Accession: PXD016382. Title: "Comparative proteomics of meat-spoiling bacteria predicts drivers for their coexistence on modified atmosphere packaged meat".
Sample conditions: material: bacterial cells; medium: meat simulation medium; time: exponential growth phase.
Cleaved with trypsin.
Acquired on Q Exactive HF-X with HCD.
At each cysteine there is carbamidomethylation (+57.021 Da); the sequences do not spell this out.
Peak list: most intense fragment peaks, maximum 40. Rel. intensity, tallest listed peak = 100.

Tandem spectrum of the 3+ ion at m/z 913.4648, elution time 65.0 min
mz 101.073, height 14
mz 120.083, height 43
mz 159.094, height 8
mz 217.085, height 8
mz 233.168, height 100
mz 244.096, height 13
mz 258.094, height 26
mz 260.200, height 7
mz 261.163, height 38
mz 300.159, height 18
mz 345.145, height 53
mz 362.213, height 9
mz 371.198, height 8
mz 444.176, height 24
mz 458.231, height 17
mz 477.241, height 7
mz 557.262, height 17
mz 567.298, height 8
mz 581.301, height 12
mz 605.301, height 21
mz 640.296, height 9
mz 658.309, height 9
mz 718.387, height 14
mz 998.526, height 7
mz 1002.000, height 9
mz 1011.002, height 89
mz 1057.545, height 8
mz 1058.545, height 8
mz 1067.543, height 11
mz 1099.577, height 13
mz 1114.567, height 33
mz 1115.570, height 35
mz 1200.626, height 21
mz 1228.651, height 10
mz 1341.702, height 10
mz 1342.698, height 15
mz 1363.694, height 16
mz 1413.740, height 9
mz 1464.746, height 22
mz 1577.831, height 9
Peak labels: a2 = 233.168, y16^2 = 1011.002, TDQ internal = 345.145, immonium F = 120.083, b2 = 261.163, PC internal = 258.094, PCW internal = 444.176, y12 = 1464.746, b5 = 605.301, y10 = 1200.626, ITDQ internal = 458.231, IPCW internal = 557.262, y11 = 1363.694, immonium Q = 101.073, b6 = 718.387, y9 = 1099.577, DQ internal = 244.096, y17^2 = 1067.543, y16-H2O^2 = 1002.000, PCWLT internal = 658.309, b3 = 362.213, y13 = 1577.831, y17-H2O^2 = 1058.545, TD internal = 217.085, immonium W = 159.094, y2 = 260.200, y8 = 998.526, b4 = 477.241
Proposed peptide: FITDQIPCWLTYTTEETHEIIK (high)
Mods: only the fixed ones
Chemical formula: C125H188N28O39S
Monoisotopic mass: 2737.3309 Da
Error: +15.2 ppm
Bonds covered: 12 of 21
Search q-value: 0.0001
From protein: tRNA uridine 5-carboxymethylaminomethyl modification enzyme MnmG (trmF, A0A1D2KGJ1)
Location: 236-257
Species: Brochothrix thermosphacta
Neutral mass: 2737.373 Da
Probably co-isolated: LGELANLGYDVLYAASR, charge 2, m/z 912.99; its peaks: b3 = 300.159, y5 = 567.298, y9 = 1057.545, y10 = 1114.567, y12 = 1341.702